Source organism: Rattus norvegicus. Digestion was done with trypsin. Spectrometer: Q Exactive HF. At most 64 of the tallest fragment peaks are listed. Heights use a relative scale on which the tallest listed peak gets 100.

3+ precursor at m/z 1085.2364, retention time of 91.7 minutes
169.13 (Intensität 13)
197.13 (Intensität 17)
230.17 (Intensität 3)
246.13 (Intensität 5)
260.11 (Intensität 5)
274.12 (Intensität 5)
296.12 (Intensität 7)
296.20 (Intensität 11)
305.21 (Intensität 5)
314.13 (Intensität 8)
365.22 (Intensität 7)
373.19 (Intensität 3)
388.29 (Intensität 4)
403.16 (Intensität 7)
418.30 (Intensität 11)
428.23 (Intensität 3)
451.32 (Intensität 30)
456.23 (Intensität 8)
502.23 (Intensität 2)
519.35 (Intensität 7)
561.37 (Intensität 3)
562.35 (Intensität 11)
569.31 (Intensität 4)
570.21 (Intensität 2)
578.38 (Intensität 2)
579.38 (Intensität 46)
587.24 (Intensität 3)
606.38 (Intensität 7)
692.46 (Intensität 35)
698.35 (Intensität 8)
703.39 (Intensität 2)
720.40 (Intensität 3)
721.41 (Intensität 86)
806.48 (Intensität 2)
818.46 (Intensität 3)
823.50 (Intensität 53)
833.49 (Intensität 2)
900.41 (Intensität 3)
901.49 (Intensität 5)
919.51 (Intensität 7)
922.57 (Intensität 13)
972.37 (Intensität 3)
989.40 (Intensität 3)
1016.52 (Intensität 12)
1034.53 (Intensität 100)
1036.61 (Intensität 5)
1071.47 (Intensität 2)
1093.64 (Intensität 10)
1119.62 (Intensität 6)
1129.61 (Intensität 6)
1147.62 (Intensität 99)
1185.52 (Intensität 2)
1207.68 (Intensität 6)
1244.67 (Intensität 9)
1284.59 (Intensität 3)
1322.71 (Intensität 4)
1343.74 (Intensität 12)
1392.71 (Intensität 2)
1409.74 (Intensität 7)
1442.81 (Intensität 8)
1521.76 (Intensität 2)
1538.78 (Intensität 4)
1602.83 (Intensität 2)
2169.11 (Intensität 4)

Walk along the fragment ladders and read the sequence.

The precursor m/z of 1085.2364 at charge 3+ translates to a neutral mass of 3252.687 Da.

y ladder as read from the C-terminus, with water plus a proton (19.018) as the base:
y1 451.32: +432.30 = K(+304.21)
y2 579.38: +128.06 = Q
y3 692.46: +113.08 = L/I
y4 823.50: +131.04 = M
y5 922.57: +99.07 = V
y6 1036.61: +114.04 = N
y7 1093.64: +57.03 = G
y8 1207.68: +114.04 = N
y9 1322.71: +115.03 = D
y10 1409.74: +87.03 = S
y11 1538.78: +129.04 = E
Gap from the last y ion to MH+: 1714.91 = residues left unassigned

b series, N-terminal end first, starting from the mass of a proton (1.007):
b1 418.30: +417.29 = L/I with the terminal +304.21
b2 519.35: +101.05 = T
b3 606.38: +87.03 = S
b4 721.41: +115.03 = D
b5 818.46: +97.05 = P
b6 919.51: +101.05 = T
b7 1034.53: +115.02 = D
b8 1147.62: +113.09 = L/I
b9 1244.67: +97.05 = P
b10 1343.74: +99.07 = V
b11 1442.81: +99.07 = V
b12 1602.83: +160.02 = C(+57.02)

b 1602.83 plus y 1538.78 differs from the neutral mass plus two protons by 113.09 = L/I

With a calculated mass of 3252.687 Da, (tmtpro)-LTSDPTDIPVVC(cam)LESDNGNVMIQK(tmtpro) is the matched peptide. The steps do not tell L from I, so the letters chosen there are not shown by the ladders.

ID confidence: very high, 99%
Fragment ions:
mz,ion
169.13,internal-PV-CO
197.13,internal-PV
246.13,internal-C(cam)L-CO
260.11,internal-VC(cam)
274.12,internal-C(cam)L
296.12,internal-DPT-H2O
296.20,internal-PVV
305.21,cleaved tag
314.13,internal-DPT
373.19,internal-VC(cam)L
403.16,internal-C(cam)LE
418.30,b1
451.32,y1
456.23,internal-PVVC(cam)
502.23,internal-VC(cam)LE
519.35,b2
561.37,y2-H2O
562.35,y2-NH3
569.31,internal-PVVC(cam)L
578.38,a3
579.38,y2
606.38,b3
692.46,y3
698.35,internal-PVVC(cam)LE
703.39,b4-H2O
721.41,b4
806.48,y4-NH3
818.46,b5
823.50,y4
901.49,b6-H2O
919.51,b6
922.57,y5
1016.52,b7-H2O
1034.53,b7
1036.61,y6
1093.64,y7
1119.62,a8
1129.61,b8-H2O
1147.62,b8
1207.68,y8
1244.67,b9
1322.71,y9
1343.74,b10
1392.71,y10-NH3
1409.74,y10
1442.81,b11
1521.76,y11-NH3
1538.78,y11
1602.83,b12